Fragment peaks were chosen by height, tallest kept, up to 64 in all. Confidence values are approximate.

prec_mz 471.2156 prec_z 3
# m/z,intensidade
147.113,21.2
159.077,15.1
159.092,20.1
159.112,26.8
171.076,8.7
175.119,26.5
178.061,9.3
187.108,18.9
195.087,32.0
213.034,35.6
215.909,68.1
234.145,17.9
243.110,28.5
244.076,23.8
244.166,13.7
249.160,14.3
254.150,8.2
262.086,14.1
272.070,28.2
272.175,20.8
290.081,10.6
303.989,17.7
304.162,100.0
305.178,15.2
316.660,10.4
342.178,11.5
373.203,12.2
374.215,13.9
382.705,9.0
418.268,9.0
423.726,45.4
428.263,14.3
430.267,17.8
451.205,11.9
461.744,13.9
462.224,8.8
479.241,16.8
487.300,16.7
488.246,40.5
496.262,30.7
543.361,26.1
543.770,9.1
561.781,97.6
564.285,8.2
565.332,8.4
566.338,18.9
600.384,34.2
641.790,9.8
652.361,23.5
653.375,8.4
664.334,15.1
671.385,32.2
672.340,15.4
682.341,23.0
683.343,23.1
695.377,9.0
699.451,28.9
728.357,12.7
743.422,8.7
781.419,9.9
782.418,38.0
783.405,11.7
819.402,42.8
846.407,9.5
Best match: EC(+57.02)FETLRGDER - 0.99
Formula: C57H90N18O22S
Mass error: +3.7 ppm
Backbone bonds with an ion: 8 of 10
Source protein: Chromogranin-A (CHGA, P05059)
Location: 55-65
Protein's organism: Bos taurus
Order not fixed by the main ion series: R7-D9
Ion assignments: y1 = 175.119, y2 = 304.162, y5²⁺ = 316.660, y6²⁺ = 373.203, y7²⁺ = 423.726, y8²⁺ = 488.246, y9²⁺ = 561.781, y10²⁺ = 641.790, b2 = 290.081, y8-H2O²⁺ = 479.241, b2-H2O = 272.070, a2 = 262.086, int TLRG = 428.263

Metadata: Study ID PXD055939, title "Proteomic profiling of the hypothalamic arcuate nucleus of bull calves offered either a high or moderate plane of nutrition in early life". Material from Bos taurus was analysed. The sample: material: hypothalamic arcuate nucleus. Protease for the digest: trypsin. Instrument used: Q Exactive HF. Fragmentation used: HCD.